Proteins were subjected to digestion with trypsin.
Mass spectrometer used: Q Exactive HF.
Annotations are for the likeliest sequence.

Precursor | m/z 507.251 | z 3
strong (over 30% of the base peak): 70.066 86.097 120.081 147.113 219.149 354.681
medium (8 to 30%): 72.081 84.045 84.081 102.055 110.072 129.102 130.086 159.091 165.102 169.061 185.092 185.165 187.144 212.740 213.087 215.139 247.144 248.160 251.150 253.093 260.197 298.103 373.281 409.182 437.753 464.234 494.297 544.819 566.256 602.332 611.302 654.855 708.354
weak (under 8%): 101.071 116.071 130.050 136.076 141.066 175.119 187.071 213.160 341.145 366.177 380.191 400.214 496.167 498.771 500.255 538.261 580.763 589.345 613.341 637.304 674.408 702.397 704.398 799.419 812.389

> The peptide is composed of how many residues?
13 residues.

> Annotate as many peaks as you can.
ion	m/z
y1	147.113
y2	248.160
y4	464.234
y5	611.302
y6	708.354
y6^2	354.681
y10^2	580.763
y11^2	637.304
b2	247.144
b7	812.389
y1-H2O	129.102
y1-NH3	130.086
y2-NH3^2	116.071
a2	219.149
internal EG-H2O	169.061
internal VL-CO	185.165
internal EG	187.071
internal VL	213.160
internal LH	251.150
internal LHE	380.191
Imm-P	70.066
Imm-V	72.081
Imm-E-H2O	84.045
Imm-K-NH3	84.081
Imm-L/I	86.097
Imm-E	102.055
Imm-H	110.072
Imm-F	120.081

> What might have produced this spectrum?
* FVLHEGEPFSETK, 99%

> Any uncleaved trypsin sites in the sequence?
There are none.